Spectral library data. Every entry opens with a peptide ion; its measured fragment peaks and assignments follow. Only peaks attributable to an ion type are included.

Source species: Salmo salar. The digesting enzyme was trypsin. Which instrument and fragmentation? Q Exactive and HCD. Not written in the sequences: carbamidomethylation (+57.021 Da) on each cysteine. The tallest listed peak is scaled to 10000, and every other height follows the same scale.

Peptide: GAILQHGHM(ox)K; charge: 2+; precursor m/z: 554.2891
242.150:10000 [b3+]  522.290:3645 [p-CH4SO++]  561.288:2798 [y5-CH4SO+]  625.288:2496 [y5+]  129.102:2377 [y1-H2O+]
294.148:2333 [y2+]  802.432:2268 [y7-CH4SO+]  424.230:2050 [y4-CH4SO+]  230.150:1769 [y2-CH4SO+]  488.228:1708 [y4+]
355.234:1644 [b4+]  147.113:1582 [y1+]  101.071:1550 [a2+]  110.072:1520 [imm H]  866.430:1475 [y7+]
401.720:1400 [y7-CH4SO++]  458.261:1361 [y8-CH4SO++]  736.320:1289 [y6-NH3+]  214.155:1240 [a3+]  490.261:1227 [y8++]
129.066:1179 [b2+]  195.088:1158 [internal HG]  199.181:1148 [internal IL-CO]  433.719:1146 [y7++]  689.348:1124 [y6-CH4SO+]
367.208:1002 [y3-CH4SO+]  431.208:987 [y3+]  130.086:927 [y1-NH3+]  327.240:918 [a4+]  814.436:874 [b8+]
368.664:822 [y6-NH3++]  407.722:649 [b8++]  620.350:571 [b6+]  313.147:570 [y5++]  786.436:549 [a8+]
227.175:526 [internal IL]
Confidence in the match: secure

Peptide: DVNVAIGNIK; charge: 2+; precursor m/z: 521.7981
187.107:10000 [a2+]  615.381:4150 [y6+]  215.102:3225 [b2+]  329.145:3220 [b3+]  186.123:2305 [internal VN-CO]
431.260:2076 [y4+]  544.344:1704 [y5+]  214.118:1575 [internal VN]  828.492:1412 [y8+]  129.102:1399 [y1-H2O+]
285.155:1335 [internal NVA]  147.113:1274 [y1+]  714.453:740 [y7+]  356.192:677 [internal AIGN]  260.197:590 [y2+]
130.086:556 [y1-NH3+]  185.128:501 [internal AI]  428.209:490 [b4+]  374.240:385 [y3+]  172.071:383 [internal GN]
157.133:375 [internal AI-CO]  414.235:370 [y4-NH3+]  398.239:250 [internal NVAI]  311.134:247 [b3-H2O+]  301.150:226 [a3+]
400.221:207 [a4+]  197.091:207 [b2-H2O+]
Confidence in the match: secure

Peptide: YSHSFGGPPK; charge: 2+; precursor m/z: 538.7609
110.072:10000 [imm H]  689.362:8555 [y7+]  413.714:6382 [y8++]  136.076:5825 [imm Y]  244.166:5513 [y2+]
341.219:4583 [y3+]  225.098:4539 [internal SH]  404.709:3911 [y8-H2O++]  736.306:3157 [b7+]  602.331:2949 [y6+]
457.232:2581 [y9++]  223.108:2495 [a2+]  129.103:2318 [y1-H2O+]  826.416:2122 [y8+]  226.155:2095 [y2-H2O+]
718.291:1886 [b7-H2O+]  455.260:1805 [y5+]  398.238:1670 [y4+]  388.162:1553 [b3+]  147.113:1509 [y1+]
370.152:1489 [b3-H2O+]  323.207:1126 [y3-H2O+]  448.223:1035 [y9-H2O++]  417.187:720 [b8++]  197.103:688 [internal SH-CO]
120.081:617 [imm F]  529.754:593 [p-H2O++]  207.087:582 [internal SH-H2O]  679.284:528 [b6+]
Confidence in the match: secure

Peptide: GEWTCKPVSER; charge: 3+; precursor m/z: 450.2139
587.313:10000 [y5+]  159.091:9019 [imm W]  159.076:6577 [a2+]  187.071:2284 [b2+]  175.118:2124 [y1+]
391.194:2052 [y3+]  159.111:1912 [internal VS-CO]  262.085:1689 [internal TC]  488.747:1658 [y8++]  102.055:1621 [imm E]
715.407:1414 [y6+]  289.131:1277 [internal CK]  438.222:1188 [y7++]  875.439:1169 [y7+]  490.261:1068 [y4+]
133.043:1036 [imm C(cam)]  294.159:876 [y5++]  358.208:836 [y6++]  169.133:810 [internal PV-CO]  581.784:743 [y9++]
976.478:469 [y8+]  374.164:403 [y3-NH3+]  197.128:400 [internal PV]  234.090:398 [internal TC-CO]  570.286:390 [y5-NH3+]
187.107:374 [internal VS]  390.179:348 [internal TCK]  304.160:345 [y2+]  158.092:334 [y1-NH3+]  244.074:326 [internal TC-H2O]
217.081:304 [internal SE]
Confidence in the match: secure

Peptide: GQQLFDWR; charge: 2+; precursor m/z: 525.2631
361.198:10000 [y2+]  186.087:3630 [b2+]  169.061:3030 [b2-NH3+]  120.081:2747 [imm F]  101.071:2029 [imm Q]
736.378:2002 [y5+]  623.293:1998 [y4+]  175.119:1584 [y1+]  864.437:1561 [y6+]  476.224:1198 [y3+]
847.406:1147 [y6-NH3+]  297.120:1124 [b3-NH3+]  314.146:1012 [b3+]  159.091:721 [imm W]  423.720:654 [y6-H2O++]
344.171:640 [y2-NH3+]  158.092:558 [a2+]  846.422:485 [y6-H2O+]  263.103:474 [internal FD]  214.155:394 [internal QL-CO]
242.150:305 [internal QL]
Confidence in the match: secure